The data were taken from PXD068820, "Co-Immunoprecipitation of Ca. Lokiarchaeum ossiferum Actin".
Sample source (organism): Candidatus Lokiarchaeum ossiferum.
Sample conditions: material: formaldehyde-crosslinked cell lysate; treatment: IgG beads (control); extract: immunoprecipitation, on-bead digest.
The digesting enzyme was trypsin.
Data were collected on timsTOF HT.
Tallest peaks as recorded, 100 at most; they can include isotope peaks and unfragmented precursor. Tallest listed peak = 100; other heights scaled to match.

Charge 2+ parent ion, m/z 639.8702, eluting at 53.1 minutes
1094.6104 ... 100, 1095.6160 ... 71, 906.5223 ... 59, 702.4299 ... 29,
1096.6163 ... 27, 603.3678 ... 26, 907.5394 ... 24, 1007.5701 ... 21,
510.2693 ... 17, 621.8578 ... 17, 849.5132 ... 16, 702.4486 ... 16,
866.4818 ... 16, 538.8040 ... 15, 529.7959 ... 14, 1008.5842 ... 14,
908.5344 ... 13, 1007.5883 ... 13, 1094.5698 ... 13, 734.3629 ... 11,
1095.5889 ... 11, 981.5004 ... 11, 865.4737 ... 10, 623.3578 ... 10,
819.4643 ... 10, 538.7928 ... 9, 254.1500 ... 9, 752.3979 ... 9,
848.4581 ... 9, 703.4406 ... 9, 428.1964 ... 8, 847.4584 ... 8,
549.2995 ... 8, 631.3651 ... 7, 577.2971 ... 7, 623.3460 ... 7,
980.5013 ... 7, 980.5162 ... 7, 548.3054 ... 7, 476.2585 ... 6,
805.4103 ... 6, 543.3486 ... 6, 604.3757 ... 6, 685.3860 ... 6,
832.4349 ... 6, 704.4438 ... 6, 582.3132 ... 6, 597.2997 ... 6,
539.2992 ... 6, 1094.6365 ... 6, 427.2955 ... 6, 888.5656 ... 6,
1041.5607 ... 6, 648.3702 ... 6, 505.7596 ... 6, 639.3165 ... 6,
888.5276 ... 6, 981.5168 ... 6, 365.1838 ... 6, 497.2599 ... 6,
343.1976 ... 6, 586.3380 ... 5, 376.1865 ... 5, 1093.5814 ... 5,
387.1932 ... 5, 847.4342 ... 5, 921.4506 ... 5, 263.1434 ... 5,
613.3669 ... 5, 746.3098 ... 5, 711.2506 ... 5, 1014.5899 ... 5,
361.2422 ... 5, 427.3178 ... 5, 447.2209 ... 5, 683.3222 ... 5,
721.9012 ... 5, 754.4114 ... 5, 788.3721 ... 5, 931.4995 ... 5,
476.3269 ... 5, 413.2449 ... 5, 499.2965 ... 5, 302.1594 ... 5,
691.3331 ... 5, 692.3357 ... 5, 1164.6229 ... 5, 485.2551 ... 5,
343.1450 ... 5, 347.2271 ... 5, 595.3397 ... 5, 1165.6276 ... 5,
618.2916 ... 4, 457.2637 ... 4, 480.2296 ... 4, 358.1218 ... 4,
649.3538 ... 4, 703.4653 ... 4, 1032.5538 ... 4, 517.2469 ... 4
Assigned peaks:
y3 361.2422
y5 603.3678
y6 702.4486
y7 849.5132
y8 906.5223
y9 1007.5701
y10 1094.6104
b6 577.2971
b8 805.4103
y5-NH3 586.3380
y8-H2O 888.5276
y10-H2O^2 538.8040
y11-H2O^2 595.3397
b3-H2O 254.1500
a6 549.2995
p-NH3^2 631.3651
FVE internal 376.1865
EILT internal 457.2637
y5 M+1 604.3757
y10 M+1 1095.6160
y10 M+2 1096.6163
Best hit: AISTGFVEILTK (0.99)
Formula: C59H99N13O18 | Calculated mass: 1277.7231 Da | Error: +2.1 ppm | Intensity explained: 42% | Bonds covered: 8 of 11 | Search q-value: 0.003 | Source protein: Transcription regulator TrmB N-terminal domain-containing protein (NEF87_000448, A0ABY6HLH3) | Position in protein: 700-711 | Species: Candidatus Lokiarchaeum | Measured neutral mass: 1277.726 Da | Order taken from the database: A1-I2, L10-K12
Another precursor seems to contribute: LALDLEIATYR (2+), giving y4 510.2693, y5 623.3460, y6 752.3979, y7 865.4737, y8 980.5013, y9 1093.5814, y10 1164.6229